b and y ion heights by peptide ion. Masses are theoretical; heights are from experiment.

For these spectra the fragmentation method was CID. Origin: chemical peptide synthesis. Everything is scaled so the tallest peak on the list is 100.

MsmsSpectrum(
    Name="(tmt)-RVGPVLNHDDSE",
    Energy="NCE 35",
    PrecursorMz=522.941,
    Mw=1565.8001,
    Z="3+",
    ions=[(235.092, 12, "y_2"), (358.628, 12, "y_6^2+"), (369.745, 8, "b_5^2+"), (426.287, 12, "b_6^2+"), (465.146, 58, "y_4"), (483.308, 50, "b_7^2+"), (513.230, 4, "y_9^2+"), (551.838, 79, "b_8^2+"), (602.205, 4, "y_5"), (609.351, 92, "b_9^2+"), (666.865, 100, "b_10^2+"), (710.381, 21, "b_11^2+"), (965.609, 4, "b_7")]
)

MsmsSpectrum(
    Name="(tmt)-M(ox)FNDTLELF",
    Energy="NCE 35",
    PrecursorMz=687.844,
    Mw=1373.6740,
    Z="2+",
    ions=[(279.170, 20, "y_2"), (408.213, 8, "y_3"), (521.297, 8, "y_4"), (638.317, 4, "b_3"), (854.392, 12, "b_5"), (967.476, 20, "b_6"), (1096.518, 100, "b_7")]
)

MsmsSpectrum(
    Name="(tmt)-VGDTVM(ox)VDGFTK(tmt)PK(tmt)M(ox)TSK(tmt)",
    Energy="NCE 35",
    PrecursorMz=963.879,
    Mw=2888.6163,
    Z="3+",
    ions=[(501.287, 27, "b_3"), (862.968, 9, "b_12^2+"), (914.552, 100, "y_10^2+"), (1062.534, 36, "b_8"), (1163.641, 27, "b_15^2+"), (1165.702, 9, "y_6"), (1195.176, 18, "y_15^2+"), (1281.200, 9, "y_17^2+"), (1367.671, 18, "b_11")]
)

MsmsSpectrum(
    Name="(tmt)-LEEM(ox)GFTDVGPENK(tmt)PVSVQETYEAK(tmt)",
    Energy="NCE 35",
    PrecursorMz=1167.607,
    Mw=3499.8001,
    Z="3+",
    ions=[(376.276, 21, "y_1"), (447.313, 21, "y_2"), (472.297, 21, "b_2"), (576.355, 14, "y_3"), (601.339, 21, "b_3"), (739.419, 14, "y_4"), (740.398, 14, "y_11^2+"), (748.375, 7, "b_4"), (840.466, 21, "y_5"), (919.027, 29, "y_12^2+"), (952.465, 14, "b_6"), (969.509, 21, "y_6"), (976.049, 71, "y_13^2+"), (1011.516, 100, "b_14^2+"), (1040.570, 14, "y_14^2+"), (1053.512, 14, "b_7"), (1089.096, 29, "y_15^2+"), (1097.568, 36, "y_7"), (1109.577, 64, "b_16^2+"), (1117.607, 50, "y_16^2+"), (1153.093, 21, "b_17^2+"), (1196.636, 7, "y_8"), (1224.655, 14, "y_18^2+"), (1266.656, 14, "b_19^2+"), (1267.608, 36, "b_9"), (1275.179, 21, "y_19^2+"), (1283.668, 36, "y_9"), (1324.629, 14, "b_10"), (1331.178, 21, "b_20^2+"), (1377.224, 7, "y_21^2+"), (1381.702, 7, "b_21^2+"), (1382.736, 7, "y_10"), (1450.741, 21, "y_22^2+"), (1463.233, 7, "b_22^2+"), (1479.789, 100, "y_11"), (1515.263, 7, "y_23^2+"), (1527.755, 29, "b_23^2+"), (1550.725, 14, "b_12"), (1563.273, 7, "b_24^2+"), (1579.784, 14, "y_24^2+"), (1664.768, 29, "b_13")]
)

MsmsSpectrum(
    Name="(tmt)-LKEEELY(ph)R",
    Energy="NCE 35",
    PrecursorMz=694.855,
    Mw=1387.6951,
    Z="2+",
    ions=[(330.641, 10, "y_4^2+"), (418.149, 34, "y_2"), (429.742, 3, "b_5^2+"), (471.349, 99, "b_2"), (486.284, 8, "b_6^2+"), (523.731, 4, "y_7^2+"), (531.233, 93, "y_3"), (600.392, 74, "b_3"), (607.799, 33, "b_7^2+"), (660.275, 19, "y_4"), (729.434, 71, "b_4"), (789.318, 29, "y_5"), (858.477, 100, "b_5"), (918.360, 29, "y_6"), (971.561, 58, "b_6"), (1046.455, 10, "y_7"), (1214.591, 61, "b_7")]
)

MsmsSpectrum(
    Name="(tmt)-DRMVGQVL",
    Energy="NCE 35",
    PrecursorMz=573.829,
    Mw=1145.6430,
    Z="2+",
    ions=[(231.170, 4, "y_2"), (345.197, 13, "b_1"), (366.207, 4, "b_4^2+"), (394.718, 7, "b_5^2+"), (416.250, 1, "y_4"), (458.747, 100, "b_6^2+"), (501.298, 3, "b_2"), (508.281, 65, "b_7^2+"), (515.319, 1, "y_5"), (632.339, 2, "b_3"), (731.407, 3, "b_4"), (788.429, 3, "b_5"), (802.460, 12, "y_7"), (916.487, 17, "b_6"), (1015.556, 2, "b_7")]
)